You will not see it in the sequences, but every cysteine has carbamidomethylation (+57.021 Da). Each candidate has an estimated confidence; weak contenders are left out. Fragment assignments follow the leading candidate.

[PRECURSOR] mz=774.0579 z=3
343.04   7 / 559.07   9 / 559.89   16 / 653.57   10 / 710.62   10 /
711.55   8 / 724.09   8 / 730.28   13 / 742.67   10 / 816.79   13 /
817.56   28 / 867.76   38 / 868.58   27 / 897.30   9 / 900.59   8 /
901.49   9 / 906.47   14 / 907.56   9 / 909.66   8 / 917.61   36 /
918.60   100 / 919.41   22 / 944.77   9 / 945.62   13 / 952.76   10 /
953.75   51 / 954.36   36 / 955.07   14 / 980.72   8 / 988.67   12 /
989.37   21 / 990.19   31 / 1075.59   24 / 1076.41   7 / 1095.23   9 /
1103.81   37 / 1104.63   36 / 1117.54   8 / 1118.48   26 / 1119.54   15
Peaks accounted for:
- y(8), 906.47
- y(10) +PD, 1118.48
- y(10)²⁺, 559.89
- y(15)²⁺, 817.56
- y(16)²⁺ +T, 867.76
- y(17)²⁺ +T, 918.60
- y(18)²⁺ +A, 953.75
- y(19)²⁺ +A, 989.37
- y(21)²⁺ +GD, 1075.59
- y(22)²⁺ +G, 1103.81
- b(4), 343.04
- b(10), 900.59
- y(17)-H2O²⁺, 909.66
- y(19)-H2O²⁺, 980.72
- y(22)-H2O²⁺, 1095.23
- y(8) 13C, 907.56
- y(10) 13C, 1119.54
What it could be:
1) IGGDAATTVNNSTPDFGFGGQK(+4.03)R(+6.02) (prob. 99%)
Mods: a SILAC label on K22 and a heavy SILAC label on R23
Molecular formula: C92[13C]6H148[2H]4N30O35
Precursor error: +1.3 ppm
Matched intensity: 54%
Bonds covered: 10 of 22
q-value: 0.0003
Protein match: Far upstream element-binding protein 2 (KHSRP, Q92945)
Protein positions: 88-110
Species: Homo sapiens

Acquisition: The sample analysed here came from Homo sapiens. The sample: strain: RPE-1; material: cell lysate; extract: GFP nanotrap immunoprecipitation; silac channels: GFP (light), GFP-SNX3 (medium), GFP-SNX12 (heavy). For digestion, trypsin was used. The measurements used LTQ Orbitrap Velos as the mass spectrometer and CID for fragmentation. Fragments were measured at unit resolution, so match them within 0.5 m/z.